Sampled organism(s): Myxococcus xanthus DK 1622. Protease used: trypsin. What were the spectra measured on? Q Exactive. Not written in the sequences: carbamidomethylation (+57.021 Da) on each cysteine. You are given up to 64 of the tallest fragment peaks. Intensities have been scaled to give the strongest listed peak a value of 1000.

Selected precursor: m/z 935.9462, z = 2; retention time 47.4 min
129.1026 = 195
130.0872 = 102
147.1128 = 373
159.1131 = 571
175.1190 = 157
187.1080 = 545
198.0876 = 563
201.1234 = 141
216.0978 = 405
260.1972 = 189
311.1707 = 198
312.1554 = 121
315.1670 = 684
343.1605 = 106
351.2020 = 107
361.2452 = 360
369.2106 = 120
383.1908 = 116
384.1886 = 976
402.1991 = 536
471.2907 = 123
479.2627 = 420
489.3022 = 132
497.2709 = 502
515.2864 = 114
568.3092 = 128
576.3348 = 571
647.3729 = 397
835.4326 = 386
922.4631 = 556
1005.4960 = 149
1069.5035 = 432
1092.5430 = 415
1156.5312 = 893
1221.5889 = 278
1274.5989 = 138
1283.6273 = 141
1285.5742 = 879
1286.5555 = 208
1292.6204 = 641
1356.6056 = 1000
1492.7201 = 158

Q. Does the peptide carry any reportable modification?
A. Yes. Reportable: oxidation on M9.

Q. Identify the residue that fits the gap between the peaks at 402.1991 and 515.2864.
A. The spacing comes out at 113.0873. That corresponds to leucine or isoleucine (L/I), residue mass 113.0841.

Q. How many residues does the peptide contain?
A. A total of 18 residues.

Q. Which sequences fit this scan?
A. SVQSLAESM[Oxidation]SGMASQTLK
Confidence: 0.99
Also possible: none close

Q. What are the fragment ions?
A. {"147.1128": "y(1)", "260.1972": "y(2)", "361.2452": "y(3)", "489.3022": "y(4)", "576.3348": "y(5)", "647.3729": "y(6)", "835.4326": "y(8)", "922.4631": "y(9)", "1069.5035": "y(10)", "1156.5312": "y(11)", "1285.5742": "y(12)", "1356.6056": "y(13)", "187.1080": "b(2)", "315.1670": "b(3)", "402.1991": "b(4)", "515.2864": "b(5)", "129.1026": "y(1)-H2O", "130.0872": "y(1)-NH3", "471.2907": "y(4)-H2O", "1092.5430": "y(11)-CH4SO", "1292.6204": "y(13)-CH4SO", "384.1886": "b(4)-H2O", "497.2709": "b(5)-H2O", "568.3092": "b(6)-H2O", "159.1131": "a(2)", "198.0876": "int. QS-H2O", "201.1234": "int. SL", "216.0978": "int. QS"}

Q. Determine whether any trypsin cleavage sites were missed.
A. No.

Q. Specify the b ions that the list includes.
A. b2, b3, b4 and b5.

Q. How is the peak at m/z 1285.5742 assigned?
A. m/z 1285.5742 is labelled y(12), which refers to the last 12 residues (ESMSGMASQTLK), charge 1+.